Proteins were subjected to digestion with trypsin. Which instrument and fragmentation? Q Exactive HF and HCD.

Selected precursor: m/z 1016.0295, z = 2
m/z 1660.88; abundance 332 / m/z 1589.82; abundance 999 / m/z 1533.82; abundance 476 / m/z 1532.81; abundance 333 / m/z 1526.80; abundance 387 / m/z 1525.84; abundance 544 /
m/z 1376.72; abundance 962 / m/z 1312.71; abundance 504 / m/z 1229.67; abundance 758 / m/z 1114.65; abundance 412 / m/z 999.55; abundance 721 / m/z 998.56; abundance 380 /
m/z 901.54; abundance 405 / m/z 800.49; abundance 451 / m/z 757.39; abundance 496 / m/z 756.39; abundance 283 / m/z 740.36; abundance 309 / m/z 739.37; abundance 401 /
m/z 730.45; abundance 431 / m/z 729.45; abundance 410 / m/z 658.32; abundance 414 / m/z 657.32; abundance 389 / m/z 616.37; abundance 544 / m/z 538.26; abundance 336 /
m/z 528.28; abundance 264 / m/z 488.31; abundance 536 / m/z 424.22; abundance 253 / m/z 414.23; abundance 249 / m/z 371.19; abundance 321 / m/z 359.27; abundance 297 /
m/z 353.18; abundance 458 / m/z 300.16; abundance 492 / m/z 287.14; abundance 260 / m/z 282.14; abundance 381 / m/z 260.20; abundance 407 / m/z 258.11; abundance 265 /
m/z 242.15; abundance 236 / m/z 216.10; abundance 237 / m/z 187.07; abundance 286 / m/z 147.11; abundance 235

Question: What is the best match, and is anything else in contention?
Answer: EGIAAGGVM(+15.99)DVNTALQEVLK, 0.99

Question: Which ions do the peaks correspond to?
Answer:
- y1, 147.11
- y2, 260.20
- y3, 359.27
- y4, 488.31
- y5, 616.37
- y6, 729.45
- y7, 800.49
- y8, 901.54
- y10, 1114.65
- y11, 1229.67
- y12, 1376.72
- y14, 1532.81
- y15, 1589.82
- y16, 1660.88
- b2, 187.07
- b3, 300.16
- b4, 371.19
- y9-NH3, 998.56
- y12-CH4SO, 1312.71
- b3-H2O, 282.14
- b4-H2O, 353.18
- b5-H2O, 424.22
- b7-H2O, 538.26
- internal NT, 216.10
- internal LQ, 242.15
- internal QE, 258.11
- internal NTA, 287.14
- internal TALQ, 414.23
- y14 isotope, 1533.82

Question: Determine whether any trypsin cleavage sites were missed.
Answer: No site was missed.

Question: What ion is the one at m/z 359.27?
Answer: The peak at m/z 359.27 belongs to y3, i.e. the last 3 residues (VLK), charge 1+.